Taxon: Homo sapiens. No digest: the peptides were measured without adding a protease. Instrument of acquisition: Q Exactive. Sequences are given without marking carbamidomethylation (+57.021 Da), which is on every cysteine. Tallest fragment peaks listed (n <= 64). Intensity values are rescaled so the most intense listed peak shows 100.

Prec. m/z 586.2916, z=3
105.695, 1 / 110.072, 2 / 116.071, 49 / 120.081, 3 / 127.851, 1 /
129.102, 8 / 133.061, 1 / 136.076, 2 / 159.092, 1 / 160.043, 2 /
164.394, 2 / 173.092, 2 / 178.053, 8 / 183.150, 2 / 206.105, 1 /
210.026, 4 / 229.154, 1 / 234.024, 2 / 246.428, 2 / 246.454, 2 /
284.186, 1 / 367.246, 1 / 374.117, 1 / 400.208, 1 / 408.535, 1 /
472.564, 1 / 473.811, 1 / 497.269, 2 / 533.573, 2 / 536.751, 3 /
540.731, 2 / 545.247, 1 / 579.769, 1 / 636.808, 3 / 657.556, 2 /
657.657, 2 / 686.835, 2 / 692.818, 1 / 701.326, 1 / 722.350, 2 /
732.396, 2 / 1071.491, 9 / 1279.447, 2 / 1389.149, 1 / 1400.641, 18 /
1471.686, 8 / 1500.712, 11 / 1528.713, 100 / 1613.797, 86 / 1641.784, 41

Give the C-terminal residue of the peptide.
Proline, written P.

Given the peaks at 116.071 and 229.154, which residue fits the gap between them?
The peaks are 113.083 apart, matching leucine or isoleucine (L/I) with residue mass 113.084.

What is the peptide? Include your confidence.
GWRPSSREDSLEAGLP
Match confidence: 99%

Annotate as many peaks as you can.
- 116.071: y1+
- 159.092: imm W
- 229.154: y2+
- 400.208: b3+
- 497.269: b4+
- 579.769: b10++
- 1071.491: b9+
- 1400.641: b12+
- 1471.686: b13+
- 1500.712: a14+
- 1528.713: b14+
- 1613.797: a15+
- 1641.784: b15+